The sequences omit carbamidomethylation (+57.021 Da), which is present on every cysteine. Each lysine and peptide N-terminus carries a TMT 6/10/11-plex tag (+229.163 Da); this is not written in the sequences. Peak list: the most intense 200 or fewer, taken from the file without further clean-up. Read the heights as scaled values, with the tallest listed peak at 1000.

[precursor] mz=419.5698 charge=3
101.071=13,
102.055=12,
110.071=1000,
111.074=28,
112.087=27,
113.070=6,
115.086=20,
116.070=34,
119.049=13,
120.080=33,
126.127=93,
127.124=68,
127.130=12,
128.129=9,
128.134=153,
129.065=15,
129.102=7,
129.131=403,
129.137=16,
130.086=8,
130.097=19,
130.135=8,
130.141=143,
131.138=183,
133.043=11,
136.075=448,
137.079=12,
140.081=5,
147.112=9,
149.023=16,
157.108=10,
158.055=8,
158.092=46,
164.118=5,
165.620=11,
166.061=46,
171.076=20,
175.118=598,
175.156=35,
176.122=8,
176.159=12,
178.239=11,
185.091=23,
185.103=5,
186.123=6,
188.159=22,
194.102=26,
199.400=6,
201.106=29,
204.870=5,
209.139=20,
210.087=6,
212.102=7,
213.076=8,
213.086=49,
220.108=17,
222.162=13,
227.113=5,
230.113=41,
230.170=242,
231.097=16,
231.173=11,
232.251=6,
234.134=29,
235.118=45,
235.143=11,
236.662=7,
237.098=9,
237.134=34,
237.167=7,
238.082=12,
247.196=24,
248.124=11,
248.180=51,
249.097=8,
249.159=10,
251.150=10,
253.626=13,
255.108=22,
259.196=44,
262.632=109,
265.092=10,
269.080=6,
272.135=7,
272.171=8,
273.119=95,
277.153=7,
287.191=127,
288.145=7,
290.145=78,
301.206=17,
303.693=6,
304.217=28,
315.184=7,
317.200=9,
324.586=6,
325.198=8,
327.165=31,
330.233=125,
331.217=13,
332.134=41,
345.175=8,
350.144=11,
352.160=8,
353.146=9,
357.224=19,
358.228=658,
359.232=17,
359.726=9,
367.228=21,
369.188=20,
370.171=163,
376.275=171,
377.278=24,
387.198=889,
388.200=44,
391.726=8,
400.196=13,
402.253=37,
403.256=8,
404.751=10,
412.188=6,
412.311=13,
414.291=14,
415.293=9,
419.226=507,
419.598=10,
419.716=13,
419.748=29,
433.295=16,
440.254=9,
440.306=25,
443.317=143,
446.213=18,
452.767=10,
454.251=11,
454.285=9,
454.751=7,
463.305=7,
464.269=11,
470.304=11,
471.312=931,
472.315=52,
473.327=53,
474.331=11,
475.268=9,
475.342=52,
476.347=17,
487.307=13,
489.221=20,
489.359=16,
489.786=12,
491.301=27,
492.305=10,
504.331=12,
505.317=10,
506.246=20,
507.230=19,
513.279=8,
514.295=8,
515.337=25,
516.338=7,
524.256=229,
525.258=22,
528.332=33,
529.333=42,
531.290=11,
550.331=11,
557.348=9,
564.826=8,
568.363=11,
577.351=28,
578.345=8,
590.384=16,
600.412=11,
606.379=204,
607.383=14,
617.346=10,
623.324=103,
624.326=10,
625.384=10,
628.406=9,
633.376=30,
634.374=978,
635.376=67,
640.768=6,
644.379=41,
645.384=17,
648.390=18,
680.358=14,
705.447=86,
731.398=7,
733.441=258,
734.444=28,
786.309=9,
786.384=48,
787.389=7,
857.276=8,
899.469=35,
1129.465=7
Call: QLYVHPDR
Conf.: 99%
Molecular formula: C54[13C]4H90N15[15N]O15; Monoisotopic mass: 1255.6876 Da; Precursor error: -0.0 ppm; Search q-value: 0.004; Protein match: FMN hydroxy acid dehydrogenase domain-containing protein (HAO2, A0ABI8A0E3); Location: 128-135; Organism: Felis catus; Cleavage: one end was not made by the enzyme
Interpreted peaks: 110.071 = Imm-H; 634.374 = b3+; 471.312 = b2+; 387.198 = y3+; 358.228 = b1+; 175.118 = y1+; 136.075 = Imm-Y; 129.131 = reporter; 733.441 = b4+; 230.170 = tag ion; 524.256 = y4+; 606.379 = a3+; 131.138 = reporter; 370.171 = y3-NH3+; 128.134 = reporter; 130.141 = reporter; 443.317 = a2+; 330.233 = a1+; 262.632 = y4++; 623.324 = y5+; 273.119 = y2-NH3+; 126.127 = reporter; 705.447 = a4+; 290.145 = y2+; 127.124 = reporter; 635.376 = b3+ isotope; 472.315 = b2+ isotope; 213.086 = int PD; 786.384 = y6+; 158.092 = y1-NH3+; 235.118 = int HP; 388.200 = y3+ isotope; 899.469 = y7+; 237.134 = int VH; 111.074 = Imm-H isotope; 734.444 = b4+ isotope; 112.087 = Imm-R-NH3; 194.102 = y3++; 185.091 = int PD-CO; 525.258 = y4+ isotope; 209.139 = int VH-CO; 369.188 = y3-H2O+; 506.246 = y4-H2O+; 507.230 = y4-NH3+; 359.232 = b1+ isotope; 129.137 = reporter; 607.383 = a3+ isotope; 253.626 = y4-H2O++; 101.071 = Imm-Q; 400.196 = int YVH; 137.079 = Imm-Y isotope; 127.130 = reporter; 231.173 = tag ion isotope; 350.144 = int HPD; 157.108 = y1-H2O+; 249.159 = int LY-CO; 617.346 = b3-NH3+; 624.326 = y5+ isotope; 454.285 = b2-NH3+; 128.129 = reporter; 513.279 = int LYVH; 130.135 = reporter; 176.122 = y1+ isotope; 277.153 = int LY; 787.389 = y6+ isotope; 272.135 = y2-H2O+

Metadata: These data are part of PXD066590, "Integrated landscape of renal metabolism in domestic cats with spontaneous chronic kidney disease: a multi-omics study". The sample derives from Felis catus. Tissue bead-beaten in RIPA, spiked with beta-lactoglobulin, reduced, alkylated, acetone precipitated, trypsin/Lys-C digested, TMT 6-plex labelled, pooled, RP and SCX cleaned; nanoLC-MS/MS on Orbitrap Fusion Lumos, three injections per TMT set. Experimental condition: material: kidney cortex. The digestion used trypsin. The spectra were recorded on Orbitrap Fusion Lumos.